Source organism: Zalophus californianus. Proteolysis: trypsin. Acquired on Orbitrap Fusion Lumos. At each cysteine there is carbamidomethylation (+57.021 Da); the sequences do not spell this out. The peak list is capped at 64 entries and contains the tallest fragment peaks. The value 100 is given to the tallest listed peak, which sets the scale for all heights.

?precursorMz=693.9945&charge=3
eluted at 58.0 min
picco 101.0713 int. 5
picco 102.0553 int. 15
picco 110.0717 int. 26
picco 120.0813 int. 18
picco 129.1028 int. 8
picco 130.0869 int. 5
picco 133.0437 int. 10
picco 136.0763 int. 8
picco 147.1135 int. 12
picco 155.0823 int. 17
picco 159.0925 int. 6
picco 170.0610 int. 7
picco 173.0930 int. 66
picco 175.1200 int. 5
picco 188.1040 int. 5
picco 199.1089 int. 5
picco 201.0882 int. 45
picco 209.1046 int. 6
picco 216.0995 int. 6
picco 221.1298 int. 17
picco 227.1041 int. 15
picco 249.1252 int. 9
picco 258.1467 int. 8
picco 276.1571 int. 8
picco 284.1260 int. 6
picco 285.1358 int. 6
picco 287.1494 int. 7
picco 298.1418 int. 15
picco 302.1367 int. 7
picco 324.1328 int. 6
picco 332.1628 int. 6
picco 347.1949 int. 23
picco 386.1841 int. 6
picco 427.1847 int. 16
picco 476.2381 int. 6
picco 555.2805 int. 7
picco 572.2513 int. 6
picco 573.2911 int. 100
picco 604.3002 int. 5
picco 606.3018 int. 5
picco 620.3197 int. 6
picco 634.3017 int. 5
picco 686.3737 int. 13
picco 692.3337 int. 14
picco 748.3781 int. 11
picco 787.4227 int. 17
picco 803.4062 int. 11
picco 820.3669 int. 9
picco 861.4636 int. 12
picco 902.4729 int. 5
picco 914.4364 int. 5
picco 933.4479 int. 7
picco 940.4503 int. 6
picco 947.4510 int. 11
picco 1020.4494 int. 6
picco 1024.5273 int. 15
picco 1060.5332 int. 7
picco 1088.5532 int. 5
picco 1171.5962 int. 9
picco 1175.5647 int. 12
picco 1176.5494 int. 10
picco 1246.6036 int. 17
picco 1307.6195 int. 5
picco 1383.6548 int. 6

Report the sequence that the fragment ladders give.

A precursor at m/z 693.9945 with charge 3+ means a neutral mass of 2078.962 Da.

y ladder, starting at 19.018 for water plus a proton, read from the C-terminus:
y1 147.1135: +128.0957 = K
y2 276.1571: +129.0436 = E
y3 347.1949: +71.0378 = A
y4 476.2381: +129.0432 = E
y5 573.2911: +97.0530 = P
y6 686.3737: +113.0826 = L/I
y7 787.4227: +101.0490 = T
y8 947.4510: +160.0283 = C(+57.02)
y9 1060.5332: +113.0822 = L/I
y10 1175.5647: +115.0315 = D
y11 1246.6036: +71.0389 = A
y12 1383.6548: +137.0512 = H
MH+ minus the last y ion: 696.31 = residues not identified by this step

b ladder, starting at 1.007 for a proton, read from the N-terminus:
b2 201.0882: +200.0809 = a gap consistent with A + E
b3 302.1367: +101.0485 = T
b(n) 1020.4494: +718.3127 = residues not identified by this step

b 302.1367 plus y 1383.6548 differs from the neutral mass plus two protons by 395.18 = residues not identified by this step

That gives [200.0809 Da]T[395.18 Da]HADLCTLPEAEK; these steps do not settle the rest. Mass does not tell L from I, so L stands for either.

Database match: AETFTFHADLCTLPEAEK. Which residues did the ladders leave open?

- AE: calculated 200.080, observed 200.0809
- FTF: calculated 395.185, observed 395.18
The whole peptide comes to 2078.962 Da, against 2078.962 measured.

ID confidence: 0.99
Peaks accounted for: 102.0553 -> immonium E, 110.0717 -> immonium H, 120.0813 -> immonium F, 129.1028 -> y1-H2O, 130.0869 -> y1-NH3, 133.0437 -> immonium C(cam), 147.1135 -> y1, 173.0930 -> a2, 199.1089 -> PE-CO internal, 201.0882 -> b2, 209.1046 -> HA internal, 221.1298 -> TF-CO internal, 227.1041 -> PE internal, 249.1252 -> TF internal, 258.1467 -> y2-H2O, 276.1571 -> y2, 284.1260 -> b3-H2O, 285.1358 -> FH internal, 287.1494 -> y5++, 298.1418 -> PEA internal, 302.1367 -> b3, 324.1328 -> HAD internal, 347.1949 -> y3, 386.1841 -> TFH internal, 427.1847 -> PEAE internal, 476.2381 -> y4, 555.2805 -> y5-H2O, 573.2911 -> y5, 686.3737 -> y6, 692.3337 -> y12++, 787.4227 -> y7, 940.4503 -> y16++, 947.4510 -> y8, 1020.4494 -> b9, 1060.5332 -> y9, 1175.5647 -> y10, 1246.6036 -> y11, 1383.6548 -> y12